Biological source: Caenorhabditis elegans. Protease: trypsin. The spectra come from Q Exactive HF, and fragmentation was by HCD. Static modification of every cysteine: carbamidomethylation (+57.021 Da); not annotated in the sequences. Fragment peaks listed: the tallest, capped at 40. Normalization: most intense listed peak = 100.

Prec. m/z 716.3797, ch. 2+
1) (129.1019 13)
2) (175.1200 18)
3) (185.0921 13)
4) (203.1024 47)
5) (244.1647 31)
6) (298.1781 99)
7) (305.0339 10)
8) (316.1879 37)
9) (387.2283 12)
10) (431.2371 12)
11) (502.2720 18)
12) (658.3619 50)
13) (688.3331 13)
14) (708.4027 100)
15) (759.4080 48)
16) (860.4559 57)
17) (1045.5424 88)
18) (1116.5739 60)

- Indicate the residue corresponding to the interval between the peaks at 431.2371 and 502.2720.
  A gap of 71.0349 fits alanine (A), residue mass 71.0371.

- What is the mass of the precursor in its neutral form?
  1430.745 Da [(m/z − 1.00728) × 2].

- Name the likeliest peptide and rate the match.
  TTIAGQTTGVAAGQR - 99%

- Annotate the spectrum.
  b3-18 at 298.18, y11 at 1045.54, y12 at 1116.57, y9 at 860.46, y7 at 658.36, y8 at 759.41, b2 at 203.10, b3 at 316.19, y5 at 502.27, y1 at 175.12, b2-18 at 185.09, b4 at 387.23, y4 at 431.24

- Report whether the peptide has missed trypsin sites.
  No site was missed.